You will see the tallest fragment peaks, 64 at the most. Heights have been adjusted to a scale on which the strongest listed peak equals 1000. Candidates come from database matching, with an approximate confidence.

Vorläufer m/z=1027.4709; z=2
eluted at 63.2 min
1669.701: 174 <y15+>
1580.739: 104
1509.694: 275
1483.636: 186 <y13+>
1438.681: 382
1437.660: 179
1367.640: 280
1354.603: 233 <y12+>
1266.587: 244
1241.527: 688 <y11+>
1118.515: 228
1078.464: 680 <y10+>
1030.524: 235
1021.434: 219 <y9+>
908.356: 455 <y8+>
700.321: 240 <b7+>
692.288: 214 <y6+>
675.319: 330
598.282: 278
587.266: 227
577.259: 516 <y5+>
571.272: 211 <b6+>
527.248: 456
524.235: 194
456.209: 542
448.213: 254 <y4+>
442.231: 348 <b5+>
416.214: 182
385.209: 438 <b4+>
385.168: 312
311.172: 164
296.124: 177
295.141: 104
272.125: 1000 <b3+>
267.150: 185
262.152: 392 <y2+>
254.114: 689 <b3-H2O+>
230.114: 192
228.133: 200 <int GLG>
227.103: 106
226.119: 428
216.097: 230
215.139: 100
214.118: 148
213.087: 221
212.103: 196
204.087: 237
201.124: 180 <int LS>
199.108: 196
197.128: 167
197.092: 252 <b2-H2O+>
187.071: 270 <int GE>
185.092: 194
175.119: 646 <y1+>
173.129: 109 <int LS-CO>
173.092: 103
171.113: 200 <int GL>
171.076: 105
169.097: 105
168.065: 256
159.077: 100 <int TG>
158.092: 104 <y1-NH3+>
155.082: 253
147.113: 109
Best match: [+42.0106]-ATGLGEEIYGLSEDEGESR, 99%
Calculated mass: 2052.9124 Da
Error: +7.2 ppm
Matched intensity: 52%
Bond coverage: 14 of 18
Protein match: HECT-type E3 ubiquitin transferase (NEDD4L, A0ABI7Y7N2)
Residues: 2-20
Protein's organism: Felis catus
Neutral mass: 2052.927 Da
Order taken from the database: A1-G3, S12-E13, G16-E17

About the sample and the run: Source organism: Felis catus. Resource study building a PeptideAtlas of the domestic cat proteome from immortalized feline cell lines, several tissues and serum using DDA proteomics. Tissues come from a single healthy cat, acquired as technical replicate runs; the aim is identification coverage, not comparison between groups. Sample details: material: brain tissue; health: healthy. enzyme=trypsin. Spectra were acquired by HCD fragmentation; the instrument was Q Exactive HF.